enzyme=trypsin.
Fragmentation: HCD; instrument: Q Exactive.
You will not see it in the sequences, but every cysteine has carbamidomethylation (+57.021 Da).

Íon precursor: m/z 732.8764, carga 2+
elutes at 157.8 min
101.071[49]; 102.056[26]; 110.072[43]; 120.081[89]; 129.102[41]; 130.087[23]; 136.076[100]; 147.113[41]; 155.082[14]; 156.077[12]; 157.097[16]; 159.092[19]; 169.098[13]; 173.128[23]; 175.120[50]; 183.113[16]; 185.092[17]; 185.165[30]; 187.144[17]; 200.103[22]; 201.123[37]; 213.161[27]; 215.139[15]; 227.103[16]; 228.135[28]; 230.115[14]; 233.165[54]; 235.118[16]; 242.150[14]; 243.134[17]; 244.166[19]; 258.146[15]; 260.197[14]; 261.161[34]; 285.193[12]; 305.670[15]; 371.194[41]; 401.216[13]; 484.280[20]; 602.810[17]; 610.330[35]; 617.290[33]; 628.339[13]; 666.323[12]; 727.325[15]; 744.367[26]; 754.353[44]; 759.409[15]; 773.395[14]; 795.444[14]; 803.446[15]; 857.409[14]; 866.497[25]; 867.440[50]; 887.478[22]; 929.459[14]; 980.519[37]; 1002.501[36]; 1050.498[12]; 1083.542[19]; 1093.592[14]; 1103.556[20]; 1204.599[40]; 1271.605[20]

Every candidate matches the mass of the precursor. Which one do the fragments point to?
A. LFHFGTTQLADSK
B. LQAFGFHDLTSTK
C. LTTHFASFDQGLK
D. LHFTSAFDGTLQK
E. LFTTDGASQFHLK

E: LFTTDGASQFHLK. b and y ions with a match: 4 for A, 3 for B, 3 for C, 1 for D and 9 for E.

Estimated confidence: secure, 99%
Peak labels:
101.071	imm Q
110.072	imm H
120.081	imm F
129.102	y_1-H2O
130.087	y_1-NH3
147.113	y_1
233.165	a_2
260.197	y_2
261.161	b_2
602.810	y_11^2+
617.290	b_6-H2O
759.409	y_6
887.478	y_8
1002.501	y_9
1050.498	b_10-H2O
1103.556	y_10
1204.599	y_11